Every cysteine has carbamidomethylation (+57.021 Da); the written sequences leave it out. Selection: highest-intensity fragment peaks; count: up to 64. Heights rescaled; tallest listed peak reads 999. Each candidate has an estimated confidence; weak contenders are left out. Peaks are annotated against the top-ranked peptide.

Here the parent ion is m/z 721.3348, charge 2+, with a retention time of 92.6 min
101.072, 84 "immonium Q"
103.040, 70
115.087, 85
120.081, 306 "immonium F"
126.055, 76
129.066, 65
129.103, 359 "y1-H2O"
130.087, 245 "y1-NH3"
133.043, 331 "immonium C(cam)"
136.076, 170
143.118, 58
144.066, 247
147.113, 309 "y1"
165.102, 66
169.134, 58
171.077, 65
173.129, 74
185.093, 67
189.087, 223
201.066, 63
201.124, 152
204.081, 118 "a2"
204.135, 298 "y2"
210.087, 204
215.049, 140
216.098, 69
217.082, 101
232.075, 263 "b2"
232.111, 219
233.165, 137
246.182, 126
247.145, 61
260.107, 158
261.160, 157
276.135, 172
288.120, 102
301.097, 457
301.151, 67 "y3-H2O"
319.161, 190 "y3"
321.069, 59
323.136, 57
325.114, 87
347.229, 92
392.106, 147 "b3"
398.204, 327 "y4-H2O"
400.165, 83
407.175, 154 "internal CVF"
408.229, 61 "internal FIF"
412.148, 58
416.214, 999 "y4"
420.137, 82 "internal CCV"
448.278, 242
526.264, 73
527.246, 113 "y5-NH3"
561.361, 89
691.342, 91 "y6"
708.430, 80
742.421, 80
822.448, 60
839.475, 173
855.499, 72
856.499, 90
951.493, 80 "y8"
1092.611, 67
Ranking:
1. ACCVFIFQPN[Deamidated]GK (confidence 99%)
Mods: deamidation on N10; Molecular formula: C64H96N16O18S2; Calculated monoisotopic mass: 1440.6530 Da; Mass error: +1.4 ppm; Matched intensity: 48%; Bonds covered: 8 of 11; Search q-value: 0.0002; Neutral mass: 1440.655 Da; Residues the ladder does not order: A1-C2, F5-I6, F7-Q8

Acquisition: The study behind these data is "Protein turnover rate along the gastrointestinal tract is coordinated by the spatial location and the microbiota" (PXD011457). The origin of the sample is Mus musculus. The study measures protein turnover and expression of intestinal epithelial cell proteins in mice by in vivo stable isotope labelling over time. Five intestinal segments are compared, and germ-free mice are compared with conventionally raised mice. enzyme=trypsin. Fragmentation | HCD.